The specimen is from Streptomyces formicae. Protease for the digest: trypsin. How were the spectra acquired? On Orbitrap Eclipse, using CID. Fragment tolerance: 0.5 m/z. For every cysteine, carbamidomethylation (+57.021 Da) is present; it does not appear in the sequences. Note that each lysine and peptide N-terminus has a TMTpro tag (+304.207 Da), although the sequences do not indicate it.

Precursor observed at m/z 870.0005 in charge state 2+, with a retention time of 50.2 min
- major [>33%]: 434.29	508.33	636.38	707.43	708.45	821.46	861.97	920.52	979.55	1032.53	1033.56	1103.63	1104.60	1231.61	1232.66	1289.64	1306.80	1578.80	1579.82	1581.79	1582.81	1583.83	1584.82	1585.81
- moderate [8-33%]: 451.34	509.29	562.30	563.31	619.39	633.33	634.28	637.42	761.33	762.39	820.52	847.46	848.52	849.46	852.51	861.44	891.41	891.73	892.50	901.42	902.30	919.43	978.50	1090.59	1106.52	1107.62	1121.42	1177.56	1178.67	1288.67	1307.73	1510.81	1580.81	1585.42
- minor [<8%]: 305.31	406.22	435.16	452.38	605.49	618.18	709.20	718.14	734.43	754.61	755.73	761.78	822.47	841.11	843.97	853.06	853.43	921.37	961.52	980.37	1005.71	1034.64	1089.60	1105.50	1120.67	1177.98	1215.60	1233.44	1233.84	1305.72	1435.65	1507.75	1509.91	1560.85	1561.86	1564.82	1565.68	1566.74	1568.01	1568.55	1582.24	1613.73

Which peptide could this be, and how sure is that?
EQAQSALAQGK (99%)

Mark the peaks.
a1 = 406.22, b1 = 434.29, b1 iso1 = 435.16, y1 = 451.34, y1 iso1 = 452.38, y2 = 508.33, y2 iso1 = 509.29, b2 = 562.30, a3 = 605.49, y3-NH3 = 619.39, b3 = 633.33, y3 = 636.38, y4 = 707.43, y4 iso1 = 708.45, b4 = 761.33, y5 = 820.52, b5 = 848.52, b5 iso1 = 849.46, precursor-NH3(2+) = 861.97, y6 = 891.73, b6-H2O = 901.42, b6 = 919.43, y7-NH3 = 961.52, y7 = 978.50, b7 = 1032.53, y8-NH3 = 1089.60, b8 = 1103.63, y8 = 1106.52, y9 = 1177.56, b9 = 1231.61, b10 = 1288.67, y10 = 1305.72

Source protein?
Uncharacterized protein (KY5_5377c, A0A291QG26), residues 10 to 20.

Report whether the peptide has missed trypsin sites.
There are none.